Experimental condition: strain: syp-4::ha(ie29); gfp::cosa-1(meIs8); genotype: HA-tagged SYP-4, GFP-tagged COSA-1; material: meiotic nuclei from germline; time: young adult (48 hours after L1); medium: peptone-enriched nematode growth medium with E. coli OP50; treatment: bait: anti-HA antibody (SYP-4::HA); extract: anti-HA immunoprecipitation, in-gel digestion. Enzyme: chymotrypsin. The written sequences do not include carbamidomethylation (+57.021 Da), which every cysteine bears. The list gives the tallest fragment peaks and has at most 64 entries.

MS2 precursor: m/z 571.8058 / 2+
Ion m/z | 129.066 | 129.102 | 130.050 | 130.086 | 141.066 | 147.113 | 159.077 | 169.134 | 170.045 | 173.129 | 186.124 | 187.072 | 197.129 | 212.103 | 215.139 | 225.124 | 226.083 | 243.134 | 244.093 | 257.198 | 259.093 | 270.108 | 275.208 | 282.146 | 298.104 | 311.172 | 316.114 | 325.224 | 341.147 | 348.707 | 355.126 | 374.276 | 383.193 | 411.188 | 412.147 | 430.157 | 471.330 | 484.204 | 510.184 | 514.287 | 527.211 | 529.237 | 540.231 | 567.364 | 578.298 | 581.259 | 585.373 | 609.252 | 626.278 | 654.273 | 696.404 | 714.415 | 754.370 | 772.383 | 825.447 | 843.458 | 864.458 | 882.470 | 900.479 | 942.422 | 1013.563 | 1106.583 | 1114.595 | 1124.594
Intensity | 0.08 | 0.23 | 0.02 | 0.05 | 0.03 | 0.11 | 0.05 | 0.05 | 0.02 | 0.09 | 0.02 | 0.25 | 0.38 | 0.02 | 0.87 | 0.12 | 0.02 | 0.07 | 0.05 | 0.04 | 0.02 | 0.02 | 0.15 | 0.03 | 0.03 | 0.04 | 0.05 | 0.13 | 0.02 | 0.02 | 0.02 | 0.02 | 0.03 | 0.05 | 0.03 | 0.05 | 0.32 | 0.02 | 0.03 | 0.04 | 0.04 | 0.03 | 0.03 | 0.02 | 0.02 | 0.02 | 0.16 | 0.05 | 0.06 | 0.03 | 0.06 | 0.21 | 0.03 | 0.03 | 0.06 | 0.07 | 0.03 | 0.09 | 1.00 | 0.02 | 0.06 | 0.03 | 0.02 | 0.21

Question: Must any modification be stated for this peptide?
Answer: Modifications to report: none.

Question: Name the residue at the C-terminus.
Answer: Lysine [K].

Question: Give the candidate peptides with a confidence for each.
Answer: EIGEENPVKK
Posterior probability: 99%
Next best: none

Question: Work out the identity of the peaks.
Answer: 129.102: y1-H2O; 130.086: y1-NH3; 147.113: y1; 159.077: internal GE-CO; 169.134: internal PV-CO; 187.072: internal GE; 197.129: internal PV; 212.103: internal NP; 215.139: a2; 225.124: b2-H2O; 226.083: internal EN-H2O; 243.134: b2; 244.093: internal EN; 257.198: y2-H2O; 259.093: internal EE; 275.208: y2; 282.146: b3-H2O; 298.104: internal GEE-H2O; 311.172: internal NPV; 316.114: internal GEE; 325.224: internal PVK; 341.147: internal ENP; 348.707: y6-H2O²⁺; 374.276: y3; 411.188: b4-H2O; 430.157: internal GEEN; 471.330: y4; 540.231: b5-H2O; 585.373: y5; 654.273: b6-H2O; 696.404: y6-H2O; 714.415: y6; 825.447: y7-H2O; 843.458: y7; 882.470: y8-H2O; 900.479: y8; 1013.563: y9